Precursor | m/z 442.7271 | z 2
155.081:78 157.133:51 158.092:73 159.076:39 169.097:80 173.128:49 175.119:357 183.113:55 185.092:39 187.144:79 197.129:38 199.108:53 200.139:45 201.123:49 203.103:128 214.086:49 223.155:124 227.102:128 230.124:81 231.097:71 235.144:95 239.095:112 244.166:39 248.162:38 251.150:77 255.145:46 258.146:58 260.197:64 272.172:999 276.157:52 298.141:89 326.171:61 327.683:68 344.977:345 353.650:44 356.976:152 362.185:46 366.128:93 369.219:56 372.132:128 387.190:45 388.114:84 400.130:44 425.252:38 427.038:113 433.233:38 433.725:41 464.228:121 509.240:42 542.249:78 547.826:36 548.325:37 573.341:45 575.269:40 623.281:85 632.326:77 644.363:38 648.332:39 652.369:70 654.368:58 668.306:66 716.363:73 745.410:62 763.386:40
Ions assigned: 175.119 y1; 272.172 y2; 716.363 y6; 169.097 b2; 298.141 b3; 158.092 y1-NH3; 255.145 y2-NH3; 433.725 precursor-H2O^2; 326.171 int PEV; 542.249 int PEVTD
Best hit: APEVTDPR, probability 95%
Molecular formula: C37H61N11O14
Calculated monoisotopic mass: 883.4399 Da
Bonds covered: 4 of 7
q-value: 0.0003
Stretches of unproven order: A1-P2, V4-D6

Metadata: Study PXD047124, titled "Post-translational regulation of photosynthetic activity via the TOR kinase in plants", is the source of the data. Source species: Nicotiana benthamiana. Recorded for this sample: material: leaf; treatment: biotin labelling; time: 2 h; extract: streptavidin enrichment of biotinylated proteins. Enzymatic digestion was performed using trypsin. The instrument was Q Exactive, and the fragmentation method was HCD.